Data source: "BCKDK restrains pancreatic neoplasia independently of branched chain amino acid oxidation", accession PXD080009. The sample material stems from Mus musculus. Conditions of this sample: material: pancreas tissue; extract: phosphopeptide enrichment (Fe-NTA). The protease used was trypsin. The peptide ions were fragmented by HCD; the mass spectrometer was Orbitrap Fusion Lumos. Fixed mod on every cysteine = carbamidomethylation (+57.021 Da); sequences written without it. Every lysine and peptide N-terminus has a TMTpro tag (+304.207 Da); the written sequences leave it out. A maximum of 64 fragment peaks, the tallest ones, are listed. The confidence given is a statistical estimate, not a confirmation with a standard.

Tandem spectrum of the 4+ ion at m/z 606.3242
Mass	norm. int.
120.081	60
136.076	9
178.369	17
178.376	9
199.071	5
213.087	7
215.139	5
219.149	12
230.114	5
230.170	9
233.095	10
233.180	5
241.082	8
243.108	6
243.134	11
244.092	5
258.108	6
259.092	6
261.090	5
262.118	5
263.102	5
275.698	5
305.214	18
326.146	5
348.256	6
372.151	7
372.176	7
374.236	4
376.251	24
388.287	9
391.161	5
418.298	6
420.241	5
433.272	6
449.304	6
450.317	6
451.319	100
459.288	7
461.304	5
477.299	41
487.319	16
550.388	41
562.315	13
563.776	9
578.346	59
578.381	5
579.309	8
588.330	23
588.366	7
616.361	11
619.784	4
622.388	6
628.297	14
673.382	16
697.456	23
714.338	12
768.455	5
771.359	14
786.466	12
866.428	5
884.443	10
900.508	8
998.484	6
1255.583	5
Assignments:
y1 451.319
y2 550.388
y2 2+ 275.698
y3 697.456
b3 714.338
b4 771.359
b5 884.443
b6 998.484
b8 1255.583
b2-H3PO4 487.319
b3-H3PO4 616.361
b4-H3PO4 673.382
b5-H3PO4 786.466
b5-H2O 866.428
b6-H3PO4 900.508
LE-CO internal 215.139
QE-CO internal 230.114
EE-H2O internal 241.082
NQ internal 243.108
LE internal 243.134
QE internal 258.108
EE internal 259.092
NQE internal 372.151
ELE internal 372.176
imm F 120.081
intact tag 305.214
Top candidate: S[+79.9663]LEGLNQELEEVFVK, probability 0.99
Modified residues: phosphorylation on S1
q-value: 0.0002
Protein's organism: Mus musculus
Stretches of unproven order: S1-E3, Q7-E8, L9-V12